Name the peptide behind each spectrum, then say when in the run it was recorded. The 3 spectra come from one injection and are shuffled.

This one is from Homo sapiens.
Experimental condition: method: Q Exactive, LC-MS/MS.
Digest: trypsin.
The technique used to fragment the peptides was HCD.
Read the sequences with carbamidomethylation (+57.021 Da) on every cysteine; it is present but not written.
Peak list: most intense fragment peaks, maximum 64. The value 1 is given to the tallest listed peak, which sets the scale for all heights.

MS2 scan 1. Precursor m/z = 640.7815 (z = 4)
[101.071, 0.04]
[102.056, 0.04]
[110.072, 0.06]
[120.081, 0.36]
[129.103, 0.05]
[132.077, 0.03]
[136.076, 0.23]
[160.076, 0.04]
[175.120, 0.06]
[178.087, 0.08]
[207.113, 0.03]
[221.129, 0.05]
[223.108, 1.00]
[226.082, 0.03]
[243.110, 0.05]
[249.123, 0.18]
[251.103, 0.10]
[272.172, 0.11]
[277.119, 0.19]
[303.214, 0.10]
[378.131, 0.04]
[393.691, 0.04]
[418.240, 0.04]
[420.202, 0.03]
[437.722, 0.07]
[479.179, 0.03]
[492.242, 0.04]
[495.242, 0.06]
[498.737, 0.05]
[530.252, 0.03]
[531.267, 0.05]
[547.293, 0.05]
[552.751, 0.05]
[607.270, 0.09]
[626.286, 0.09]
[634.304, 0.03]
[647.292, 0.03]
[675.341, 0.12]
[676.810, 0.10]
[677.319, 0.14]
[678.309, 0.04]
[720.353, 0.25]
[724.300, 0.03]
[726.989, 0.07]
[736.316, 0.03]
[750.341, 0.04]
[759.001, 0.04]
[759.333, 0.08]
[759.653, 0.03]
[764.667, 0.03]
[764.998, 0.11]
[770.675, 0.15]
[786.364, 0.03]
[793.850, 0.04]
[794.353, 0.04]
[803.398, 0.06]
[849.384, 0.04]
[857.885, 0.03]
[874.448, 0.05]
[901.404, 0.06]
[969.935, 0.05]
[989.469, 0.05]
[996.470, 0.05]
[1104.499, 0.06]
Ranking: {"SYNQEHSQSFTFDDAQQEDRK": "confident, 99%"}
Fragment ions:
[101.071, 0.04] "Imm-Q"
[102.056, 0.04] "Imm-E"
[110.072, 0.06] "Imm-H"
[120.081, 0.36] "Imm-F"
[129.103, 0.05] "y1-H2O"
[132.077, 0.03] "?"
[136.076, 0.23] "Imm-Y"
[160.076, 0.04] "?"
[175.120, 0.06] "?"
[178.087, 0.08] "?"
[207.113, 0.03] "?"
[221.129, 0.05] "int FT-CO"
[223.108, 1.00] "a2"
[226.082, 0.03] "?"
[243.110, 0.05] "int NQ"
[249.123, 0.18] "int FT"
[251.103, 0.10] "b2"
[272.172, 0.11] "?"
[277.119, 0.19] "?"
[303.214, 0.10] "y2"
[378.131, 0.04] "int FDD"
[393.691, 0.04] "y6-NH3 2+"
[418.240, 0.04] "y3"
[420.202, 0.03] "?"
[437.722, 0.07] "y7 2+"
[479.179, 0.03] "int TFDD"
[492.242, 0.04] "?"
[495.242, 0.06] "y8 2+"
[498.737, 0.05] "?"
[530.252, 0.03] "y4-NH3"
[531.267, 0.05] "?"
[547.293, 0.05] "y4"
[552.751, 0.05] "y9 2+"
[607.270, 0.09] "?"
[626.286, 0.09] "y10 2+"
[634.304, 0.03] "?"
[647.292, 0.03] "?"
[675.341, 0.12] "y5"
[676.810, 0.10] "y11 2+"
[677.319, 0.14] "?"
[678.309, 0.04] "?"
[720.353, 0.25] "?"
[724.300, 0.03] "?"
[726.989, 0.07] "?"
[736.316, 0.03] "?"
[750.341, 0.04] "y12 2+"
[759.001, 0.04] "?"
[759.333, 0.08] "?"
[759.653, 0.03] "?"
[764.667, 0.03] "?"
[764.998, 0.11] "?"
[770.675, 0.15] "y19 3+"
[786.364, 0.03] "y6-NH3"
[793.850, 0.04] "y13 2+"
[794.353, 0.04] "y13 2+ iso1"
[803.398, 0.06] "y6"
[849.384, 0.04] "y14-NH3 2+"
[857.885, 0.03] "y14 2+"
[874.448, 0.05] "y7"
[901.404, 0.06] "y15 2+"
[969.935, 0.05] "y16 2+"
[989.469, 0.05] "y8"
[996.470, 0.05] "?"
[1104.499, 0.06] "y9"
Retention time: 70.7 min

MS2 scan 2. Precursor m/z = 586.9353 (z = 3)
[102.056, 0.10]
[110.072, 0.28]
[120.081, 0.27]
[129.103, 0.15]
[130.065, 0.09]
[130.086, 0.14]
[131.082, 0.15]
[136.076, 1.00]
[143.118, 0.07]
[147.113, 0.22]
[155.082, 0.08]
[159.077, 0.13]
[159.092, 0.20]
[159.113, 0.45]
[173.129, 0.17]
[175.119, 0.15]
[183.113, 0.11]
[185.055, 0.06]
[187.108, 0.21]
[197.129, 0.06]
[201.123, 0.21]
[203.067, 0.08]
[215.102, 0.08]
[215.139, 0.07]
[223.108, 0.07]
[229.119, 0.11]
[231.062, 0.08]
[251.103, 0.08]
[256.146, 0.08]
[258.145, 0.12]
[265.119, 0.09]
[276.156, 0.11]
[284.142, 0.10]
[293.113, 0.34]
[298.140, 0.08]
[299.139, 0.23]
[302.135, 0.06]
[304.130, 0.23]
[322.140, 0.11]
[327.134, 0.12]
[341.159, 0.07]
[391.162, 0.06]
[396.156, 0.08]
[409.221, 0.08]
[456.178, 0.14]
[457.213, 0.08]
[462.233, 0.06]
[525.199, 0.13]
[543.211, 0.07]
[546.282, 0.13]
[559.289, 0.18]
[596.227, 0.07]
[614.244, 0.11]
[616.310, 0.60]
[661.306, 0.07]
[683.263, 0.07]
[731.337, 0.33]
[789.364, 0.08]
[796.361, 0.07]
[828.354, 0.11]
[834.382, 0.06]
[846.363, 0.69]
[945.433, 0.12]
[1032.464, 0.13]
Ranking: {"ASYYEISVDDGPWEK": "confident, 99%"}
Fragment ions:
[102.056, 0.10] "Imm-E"
[110.072, 0.28] "?"
[120.081, 0.27] "?"
[129.103, 0.15] "y1-H2O"
[130.065, 0.09] "?"
[130.086, 0.14] "y1-NH3"
[131.082, 0.15] "a2"
[136.076, 1.00] "Imm-Y"
[143.118, 0.07] "?"
[147.113, 0.22] "y1"
[155.082, 0.08] "int GP"
[159.077, 0.13] "b2"
[159.092, 0.20] "Imm-W"
[159.113, 0.45] "int SV-CO"
[173.129, 0.17] "int IS-CO"
[175.119, 0.15] "?"
[183.113, 0.11] "int IS-H2O"
[185.055, 0.06] "?"
[187.108, 0.21] "int SV"
[197.129, 0.06] "?"
[201.123, 0.21] "int IS"
[203.067, 0.08] "int DD-CO"
[215.102, 0.08] "int VD"
[215.139, 0.07] "?"
[223.108, 0.07] "y3-NH3 2+"
[229.119, 0.11] "?"
[231.062, 0.08] "int DD"
[251.103, 0.08] "int SY"
[256.146, 0.08] "int PW-CO"
[258.145, 0.12] "y2-H2O"
[265.119, 0.09] "int YE-CO"
[276.156, 0.11] "y2"
[284.142, 0.10] "int PW"
[293.113, 0.34] "int YE"
[298.140, 0.08] "?"
[299.139, 0.23] "int YY-CO"
[302.135, 0.06] "int SVD"
[304.130, 0.23] "b3-H2O"
[322.140, 0.11] "b3"
[327.134, 0.12] "int YY"
[341.159, 0.07] "int GPW"
[391.162, 0.06] "?"
[396.156, 0.08] "?"
[409.221, 0.08] "?"
[456.178, 0.14] "int YYE"
[457.213, 0.08] "?"
[462.233, 0.06] "y3"
[525.199, 0.13] "?"
[543.211, 0.07] "int SYYE"
[546.282, 0.13] "?"
[559.289, 0.18] "y4"
[596.227, 0.07] "?"
[614.244, 0.11] "b5"
[616.310, 0.60] "y5"
[661.306, 0.07] "?"
[683.263, 0.07] "?"
[731.337, 0.33] "y6"
[789.364, 0.08] "?"
[796.361, 0.07] "?"
[828.354, 0.11] "y7-H2O"
[834.382, 0.06] "?"
[846.363, 0.69] "y7"
[945.433, 0.12] "y8"
[1032.464, 0.13] "y9"
Retention time: 139.3 min

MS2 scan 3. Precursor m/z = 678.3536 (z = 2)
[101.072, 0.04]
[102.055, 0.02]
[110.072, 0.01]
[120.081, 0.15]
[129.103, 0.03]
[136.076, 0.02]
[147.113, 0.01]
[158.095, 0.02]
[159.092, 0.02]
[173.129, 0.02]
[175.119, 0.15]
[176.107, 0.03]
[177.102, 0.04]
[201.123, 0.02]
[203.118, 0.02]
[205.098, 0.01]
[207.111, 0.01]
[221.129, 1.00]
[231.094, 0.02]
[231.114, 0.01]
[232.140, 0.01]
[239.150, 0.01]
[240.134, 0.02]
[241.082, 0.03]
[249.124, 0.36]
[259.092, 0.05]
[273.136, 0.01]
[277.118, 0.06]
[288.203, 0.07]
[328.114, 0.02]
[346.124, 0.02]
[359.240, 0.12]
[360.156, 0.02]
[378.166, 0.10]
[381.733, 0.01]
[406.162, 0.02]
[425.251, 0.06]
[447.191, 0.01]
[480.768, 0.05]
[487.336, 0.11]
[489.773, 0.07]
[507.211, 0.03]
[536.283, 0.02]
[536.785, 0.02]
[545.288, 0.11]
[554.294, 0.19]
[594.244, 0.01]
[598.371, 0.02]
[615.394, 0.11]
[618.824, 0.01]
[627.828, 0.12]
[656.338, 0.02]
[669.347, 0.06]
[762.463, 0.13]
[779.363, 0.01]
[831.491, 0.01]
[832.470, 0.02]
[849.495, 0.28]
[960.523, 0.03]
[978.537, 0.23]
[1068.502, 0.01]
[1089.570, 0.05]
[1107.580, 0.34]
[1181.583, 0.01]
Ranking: {"TFEESFQKALR": "confident, 99%"}
Fragment ions:
[101.072, 0.04] "Imm-Q"
[102.055, 0.02] "Imm-E"
[110.072, 0.01] "?"
[120.081, 0.15] "Imm-F"
[129.103, 0.03] "?"
[136.076, 0.02] "?"
[147.113, 0.01] "?"
[158.095, 0.02] "?"
[159.092, 0.02] "?"
[173.129, 0.02] "?"
[175.119, 0.15] "y1"
[176.107, 0.03] "?"
[177.102, 0.04] "?"
[201.123, 0.02] "?"
[203.118, 0.02] "?"
[205.098, 0.01] "?"
[207.111, 0.01] "?"
[221.129, 1.00] "a2"
[231.094, 0.02] "?"
[231.114, 0.01] "b2-H2O"
[232.140, 0.01] "?"
[239.150, 0.01] "?"
[240.134, 0.02] "?"
[241.082, 0.03] "int EE-H2O"
[249.124, 0.36] "b2"
[259.092, 0.05] "int EE"
[273.136, 0.01] "?"
[277.118, 0.06] "int FE"
[288.203, 0.07] "y2"
[328.114, 0.02] "int EES-H2O"
[346.124, 0.02] "int EES"
[359.240, 0.12] "y3"
[360.156, 0.02] "b3-H2O"
[378.166, 0.10] "b3"
[381.733, 0.01] "y6 2+"
[406.162, 0.02] "int FEE"
[425.251, 0.06] "y7 2+"
[447.191, 0.01] "?"
[480.768, 0.05] "y8-H2O 2+"
[487.336, 0.11] "y4"
[489.773, 0.07] "y8 2+"
[507.211, 0.03] "b4"
[536.283, 0.02] "?"
[536.785, 0.02] "?"
[545.288, 0.11] "y9-H2O 2+"
[554.294, 0.19] "y9 2+"
[594.244, 0.01] "b5"
[598.371, 0.02] "y5-NH3"
[615.394, 0.11] "y5"
[618.824, 0.01] "y10-H2O 2+"
[627.828, 0.12] "y10 2+"
[656.338, 0.02] "?"
[669.347, 0.06] "parent-H2O 2+"
[762.463, 0.13] "y6"
[779.363, 0.01] "?"
[831.491, 0.01] "y7-H2O"
[832.470, 0.02] "y7-NH3"
[849.495, 0.28] "y7"
[960.523, 0.03] "y8-H2O"
[978.537, 0.23] "y8"
[1068.502, 0.01] "b9"
[1089.570, 0.05] "y9-H2O"
[1107.580, 0.34] "y9"
[1181.583, 0.01] "b10"
Retention time: 103.9 min